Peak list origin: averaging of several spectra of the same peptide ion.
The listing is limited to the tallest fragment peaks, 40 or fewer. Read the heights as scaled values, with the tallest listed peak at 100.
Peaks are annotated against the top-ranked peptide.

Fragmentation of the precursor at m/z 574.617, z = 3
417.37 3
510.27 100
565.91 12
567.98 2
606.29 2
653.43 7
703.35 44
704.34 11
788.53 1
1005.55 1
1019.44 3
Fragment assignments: 417.37 [b1] | 510.27 [b6^2] | 606.29 [y5] | 653.43 [y11^2] | 703.35 [y6] | 704.34 [y6 isotope] | 1019.44 [b6]
ID: [iTRAQ4plex]-K[iTRAQ4plex]PC[Carbamidomethyl]ETDPSSEQR (confidence 90%)
Modified residues: an iTRAQ 4-plex tag on the N-terminus, an iTRAQ 4-plex tag on K1 and carbamidomethylation on C3
Elemental formula: C64[13C]6H116N20[15N]2O26S
Calculated mass: 1720.8294 Da
Share of listed intensity explained: 91%
Backbone bonds with an ion: 3 of 11
Protein: Lipoxygenase 2, chloroplastic (LOX2, P38418)

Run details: Sample source (organism): Arabidopsis thaliana. Fragmentation mode: CID. Fragment m/z values are accurate only to about 0.5.